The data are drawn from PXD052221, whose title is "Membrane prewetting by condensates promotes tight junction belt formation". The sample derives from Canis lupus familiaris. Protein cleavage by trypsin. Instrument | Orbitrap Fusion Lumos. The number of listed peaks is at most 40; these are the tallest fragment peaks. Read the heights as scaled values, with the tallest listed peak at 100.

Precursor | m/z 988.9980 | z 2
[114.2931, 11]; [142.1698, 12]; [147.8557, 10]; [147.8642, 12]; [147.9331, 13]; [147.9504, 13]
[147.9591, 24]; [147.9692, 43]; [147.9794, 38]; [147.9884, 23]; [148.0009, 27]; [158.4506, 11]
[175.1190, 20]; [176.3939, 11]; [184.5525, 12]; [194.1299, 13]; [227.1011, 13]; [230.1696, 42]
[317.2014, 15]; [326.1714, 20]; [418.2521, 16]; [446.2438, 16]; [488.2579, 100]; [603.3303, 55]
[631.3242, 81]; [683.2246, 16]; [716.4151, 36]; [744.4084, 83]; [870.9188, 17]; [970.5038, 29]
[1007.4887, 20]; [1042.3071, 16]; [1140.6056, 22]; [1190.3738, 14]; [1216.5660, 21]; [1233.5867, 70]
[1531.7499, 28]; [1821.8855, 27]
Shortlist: {"[TMT6plex]-SEGQLPEVAFSDGQQR": "high"}
Mods: a TMT 6/10/11-plex tag on the N-terminus
Calculated monoisotopic mass: 1975.9802 Da
Marked peaks:
- y4, 488.2579
- b5, 744.4084
- b4, 631.3242
- y11, 1233.5867
- a4, 603.3303
- tag ion, 230.1696
- a5, 716.4151
- b7, 970.5038
- y14, 1531.7499
- b9, 1140.6056
- y11-NH3, 1216.5660
- y1, 175.1190
- y9, 1007.4887
- internal PEV, 326.1714
- a2, 418.2521
- b2, 446.2438
- b1, 317.2014
- internal PE, 227.1011